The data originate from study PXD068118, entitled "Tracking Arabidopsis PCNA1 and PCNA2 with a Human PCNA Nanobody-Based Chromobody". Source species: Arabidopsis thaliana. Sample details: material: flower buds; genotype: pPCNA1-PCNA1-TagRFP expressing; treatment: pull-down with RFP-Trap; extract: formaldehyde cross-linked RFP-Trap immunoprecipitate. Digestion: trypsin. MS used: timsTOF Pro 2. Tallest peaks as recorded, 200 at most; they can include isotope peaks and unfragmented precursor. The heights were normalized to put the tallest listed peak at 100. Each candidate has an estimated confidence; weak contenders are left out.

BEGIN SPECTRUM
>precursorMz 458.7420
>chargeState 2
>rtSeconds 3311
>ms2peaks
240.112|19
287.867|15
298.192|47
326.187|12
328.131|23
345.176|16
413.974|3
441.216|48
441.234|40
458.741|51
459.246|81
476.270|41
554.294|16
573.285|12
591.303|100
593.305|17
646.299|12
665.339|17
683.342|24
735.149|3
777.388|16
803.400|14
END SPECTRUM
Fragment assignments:
ion	m/z
y4	476.270
y5	591.303
y6	777.388
b2	326.187
b3	441.216
b4	554.294
b5	683.342
y3-H2O	345.176
y5-H2O	573.285
b5-H2O	665.339
a2	298.192
precursor++	458.741
Possible sequences:
* (+26.02)-IWDLESK	strong
Mods: an acetaldehyde adduct on the N-terminus; Theoretical neutral mass: 915.4702 Da; Mass error: -0.8 ppm; Bonds covered: 5 of 6; Stretches of unproven order: S6-K7